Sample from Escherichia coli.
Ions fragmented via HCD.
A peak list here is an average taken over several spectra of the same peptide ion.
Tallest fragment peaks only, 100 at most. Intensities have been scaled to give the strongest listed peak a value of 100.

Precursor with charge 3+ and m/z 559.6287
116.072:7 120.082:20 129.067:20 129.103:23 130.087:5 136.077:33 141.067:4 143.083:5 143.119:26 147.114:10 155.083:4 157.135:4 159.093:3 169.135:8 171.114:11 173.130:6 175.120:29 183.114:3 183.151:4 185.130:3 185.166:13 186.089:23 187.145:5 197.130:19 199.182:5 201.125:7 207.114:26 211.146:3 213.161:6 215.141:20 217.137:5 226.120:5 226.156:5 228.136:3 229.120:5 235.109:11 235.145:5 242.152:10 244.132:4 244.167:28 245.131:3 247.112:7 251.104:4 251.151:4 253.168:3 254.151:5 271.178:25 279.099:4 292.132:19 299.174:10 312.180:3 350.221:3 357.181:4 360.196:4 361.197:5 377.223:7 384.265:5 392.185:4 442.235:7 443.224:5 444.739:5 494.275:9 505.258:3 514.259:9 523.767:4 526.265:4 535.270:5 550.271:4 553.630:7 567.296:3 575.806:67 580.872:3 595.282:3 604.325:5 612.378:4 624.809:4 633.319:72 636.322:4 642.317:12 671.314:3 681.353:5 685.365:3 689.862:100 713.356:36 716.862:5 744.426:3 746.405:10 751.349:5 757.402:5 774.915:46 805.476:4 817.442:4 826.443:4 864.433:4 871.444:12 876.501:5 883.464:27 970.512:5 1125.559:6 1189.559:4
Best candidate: GAGLLDYVNSENRLR (0.99)
Modified residues: none
Bonds covered: 8 of 14
From protein: Formate dehydrogenase, nitrate-inducible, major subunit (fdnG, P24183)
Position in protein: 95-109
Matched peaks:
b(2) 129.067
imm(Y) 136.077
internal GL-CO 143.119
internal GL 171.114
y(1) 175.120
b(3) 186.089
internal LD-CO 201.125
internal LD 229.120
internal AGL 242.152
internal DY-CO 251.104
y(2)-NH3 271.178
internal DY 279.099
b(4) 299.174
internal LDY 392.185
y(7)^2 444.739
y(8)^2 494.275
precursor-H2O^3 553.630
y(9)-NH3^2 567.296
y(9)^2 575.806
y(10)-NH3^2 624.809
y(10)^2 633.319
y(11)-NH3^2 681.353
y(11)^2 689.862
y(12)^2 746.405
y(6)-NH3 757.402
y(13)^2 774.915
y(7)-NH3 871.444
y(8)-NH3 970.512